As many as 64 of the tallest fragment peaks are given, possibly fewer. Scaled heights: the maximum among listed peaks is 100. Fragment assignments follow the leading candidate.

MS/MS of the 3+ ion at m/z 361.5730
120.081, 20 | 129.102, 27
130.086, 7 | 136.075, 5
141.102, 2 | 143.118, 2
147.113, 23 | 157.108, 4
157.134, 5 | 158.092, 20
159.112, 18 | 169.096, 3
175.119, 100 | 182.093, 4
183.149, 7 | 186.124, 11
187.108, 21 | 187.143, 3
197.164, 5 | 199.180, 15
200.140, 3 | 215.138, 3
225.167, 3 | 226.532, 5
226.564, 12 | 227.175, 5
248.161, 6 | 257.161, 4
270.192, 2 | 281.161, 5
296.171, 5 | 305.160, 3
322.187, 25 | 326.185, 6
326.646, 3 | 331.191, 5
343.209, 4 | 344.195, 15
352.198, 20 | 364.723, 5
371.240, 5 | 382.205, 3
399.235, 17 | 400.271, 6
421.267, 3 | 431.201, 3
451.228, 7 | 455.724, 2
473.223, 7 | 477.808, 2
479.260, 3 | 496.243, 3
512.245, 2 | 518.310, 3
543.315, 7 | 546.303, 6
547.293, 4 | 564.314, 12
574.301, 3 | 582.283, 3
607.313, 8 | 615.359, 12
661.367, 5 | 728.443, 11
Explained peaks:
175.12,y(1)
400.27,y(3)
615.36,y(5)
728.44,y(6)
364.72,y(6)^2+
421.27,y(7)^2+
477.81,y(8)^2+
157.11,y(1)-H2O
158.09,y(1)-NH3
ID: KLIINTPKR
Confidence in the match: firm, 99%
PTMs: none | Formula: C49H91N15O12 | Error: +0.0 ppm | Explained intensity: 28% | Bond coverage: 6 of 8 | Source protein: Uncharacterized protein (Ferpe_0322, H9UAC0) | Order not fixed by the main ion series: N5-T6, P7-K8

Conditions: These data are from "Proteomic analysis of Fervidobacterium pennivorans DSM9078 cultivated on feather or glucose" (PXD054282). Species: Fervidobacterium pennivorans DSM 9078. Sample conditions: strain: DSM 9078; genome: CP003260. The protease here was trypsin. Acquisition was done on Orbitrap Exploris 480.